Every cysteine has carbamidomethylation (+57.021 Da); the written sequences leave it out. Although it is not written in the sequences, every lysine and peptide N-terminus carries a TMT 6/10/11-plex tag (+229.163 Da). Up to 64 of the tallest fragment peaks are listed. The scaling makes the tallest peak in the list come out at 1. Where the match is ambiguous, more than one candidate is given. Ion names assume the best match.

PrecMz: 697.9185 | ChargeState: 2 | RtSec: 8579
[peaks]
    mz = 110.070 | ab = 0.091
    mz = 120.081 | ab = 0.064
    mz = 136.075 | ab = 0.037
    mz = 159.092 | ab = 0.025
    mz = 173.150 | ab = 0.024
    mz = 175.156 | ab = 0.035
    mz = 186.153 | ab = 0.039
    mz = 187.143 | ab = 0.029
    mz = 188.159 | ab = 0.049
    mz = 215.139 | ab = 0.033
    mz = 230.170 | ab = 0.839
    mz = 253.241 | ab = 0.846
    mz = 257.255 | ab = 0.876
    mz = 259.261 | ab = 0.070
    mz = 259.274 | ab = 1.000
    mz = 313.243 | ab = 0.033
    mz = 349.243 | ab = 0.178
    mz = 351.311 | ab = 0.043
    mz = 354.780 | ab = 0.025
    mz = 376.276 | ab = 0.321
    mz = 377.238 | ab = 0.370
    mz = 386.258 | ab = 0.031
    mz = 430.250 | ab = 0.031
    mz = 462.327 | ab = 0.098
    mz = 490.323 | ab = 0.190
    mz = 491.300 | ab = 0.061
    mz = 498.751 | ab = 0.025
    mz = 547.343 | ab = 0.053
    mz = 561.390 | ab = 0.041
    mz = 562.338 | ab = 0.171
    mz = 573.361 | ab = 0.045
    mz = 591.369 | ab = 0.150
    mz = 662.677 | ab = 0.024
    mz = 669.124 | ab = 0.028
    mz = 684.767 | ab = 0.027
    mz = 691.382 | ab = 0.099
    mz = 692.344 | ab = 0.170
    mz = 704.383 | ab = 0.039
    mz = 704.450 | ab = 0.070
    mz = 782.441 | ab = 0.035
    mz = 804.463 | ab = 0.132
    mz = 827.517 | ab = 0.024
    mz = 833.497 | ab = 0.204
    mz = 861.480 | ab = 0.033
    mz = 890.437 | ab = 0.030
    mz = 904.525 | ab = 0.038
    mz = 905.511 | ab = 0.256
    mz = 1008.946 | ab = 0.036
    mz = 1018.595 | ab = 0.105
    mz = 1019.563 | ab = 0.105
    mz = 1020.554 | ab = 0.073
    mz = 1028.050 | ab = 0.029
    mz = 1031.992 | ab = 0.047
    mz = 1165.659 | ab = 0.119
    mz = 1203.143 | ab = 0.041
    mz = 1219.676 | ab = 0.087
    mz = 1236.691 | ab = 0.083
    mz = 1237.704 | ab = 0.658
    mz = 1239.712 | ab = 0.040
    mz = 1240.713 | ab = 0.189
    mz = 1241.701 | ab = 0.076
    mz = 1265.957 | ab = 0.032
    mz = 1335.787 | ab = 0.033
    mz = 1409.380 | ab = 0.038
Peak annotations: cleaved tag = 230.170, b1 = 377.238, y1 = 376.276, y6 = 905.511, b5 = 833.497, b2 = 490.323, a1 = 349.243, y3 = 562.338, b3 = 591.369, y5 = 804.463, b7 = 1019.563, y7 = 1018.595, y4 = 691.382, a2 = 462.327, b4 = 704.450, imm. F = 120.081, y2 = 491.300, b3-H2O = 573.361, b6 = 904.525
Possible peptides:
#1 FLTLEADK 99%
PTMs: only the fixed ones | Molecular formula: C59[13C]8H109N11[15N]2O18 | Calculated monoisotopic mass: 1393.8223 Da | Precursor mass error: +0.1 ppm | Bonds covered: 7 of 7 | Protein's organism: Mytilus galloprovincialis | Measured neutral mass: 1393.822 Da

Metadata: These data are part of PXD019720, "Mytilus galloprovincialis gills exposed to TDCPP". The sample was taken from Mytilus galloprovincialis. Conditions of this sample: run type: fraction series; material: gills; mixed conditions: control, solvent control (acetone) and TDCPP 10 µg/L at 7 and 28 days; extract: high pH reversed-phase peptide fraction; fraction: fraction 5. The peptides result from digestion with trypsin. The mass spectrometer used for acquisition was LTQ Orbitrap Elite.